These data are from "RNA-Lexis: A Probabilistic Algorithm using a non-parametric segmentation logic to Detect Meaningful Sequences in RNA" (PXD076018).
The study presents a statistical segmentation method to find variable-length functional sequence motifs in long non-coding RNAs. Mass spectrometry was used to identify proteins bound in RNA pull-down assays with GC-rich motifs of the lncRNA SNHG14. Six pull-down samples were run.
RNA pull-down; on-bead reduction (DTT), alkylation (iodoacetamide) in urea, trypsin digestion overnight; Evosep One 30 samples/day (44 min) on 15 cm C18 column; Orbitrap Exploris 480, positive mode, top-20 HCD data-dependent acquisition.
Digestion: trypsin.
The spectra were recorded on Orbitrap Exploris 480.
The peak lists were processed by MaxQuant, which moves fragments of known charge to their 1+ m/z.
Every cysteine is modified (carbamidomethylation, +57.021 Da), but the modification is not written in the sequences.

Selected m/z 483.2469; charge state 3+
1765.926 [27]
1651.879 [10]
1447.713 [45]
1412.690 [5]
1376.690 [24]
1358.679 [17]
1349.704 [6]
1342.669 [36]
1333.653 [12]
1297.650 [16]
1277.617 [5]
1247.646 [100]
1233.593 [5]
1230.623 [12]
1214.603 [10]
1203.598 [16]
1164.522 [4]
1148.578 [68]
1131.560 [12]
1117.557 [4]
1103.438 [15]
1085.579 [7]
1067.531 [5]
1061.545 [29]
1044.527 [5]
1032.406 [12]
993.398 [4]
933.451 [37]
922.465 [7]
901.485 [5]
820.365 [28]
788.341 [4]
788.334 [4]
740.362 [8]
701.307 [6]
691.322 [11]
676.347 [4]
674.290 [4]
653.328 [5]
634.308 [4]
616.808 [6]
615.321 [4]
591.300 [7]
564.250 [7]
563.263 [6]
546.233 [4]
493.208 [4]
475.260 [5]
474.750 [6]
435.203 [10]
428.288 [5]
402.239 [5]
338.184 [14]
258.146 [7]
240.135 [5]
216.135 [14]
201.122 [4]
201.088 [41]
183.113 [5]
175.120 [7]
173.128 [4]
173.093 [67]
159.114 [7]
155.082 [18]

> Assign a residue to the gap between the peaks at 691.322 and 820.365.
The observed gap, 129.043, agrees with the residue mass of glutamate (E), 129.043.

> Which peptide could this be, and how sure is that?
AEVSKLEQQCQK, probability 99%

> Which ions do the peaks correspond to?
173.093 = a2+, 201.088 = b2+, 216.135 = internal SK, 258.146 = b5++, 428.288 = internal VSKL, 435.203 = y3+, 546.233 = y4-NH3+, 563.263 = y4+, 615.321 = y10-H2O++, 674.290 = y5-NH3+, 691.322 = y5+, 820.365 = y6+, 933.451 = y7+, 1044.527 = y8-NH3+, 1061.545 = y8+, 1131.560 = y9-NH3+, 1148.578 = y9+, 1230.623 = y10-NH3+, 1247.646 = y10+, 1358.679 = y11-H2O+, 1376.690 = y11+

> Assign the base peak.
m/z 1247.646 = y10+; the last 10 residues (VSKLEQQCQK), charge 1+.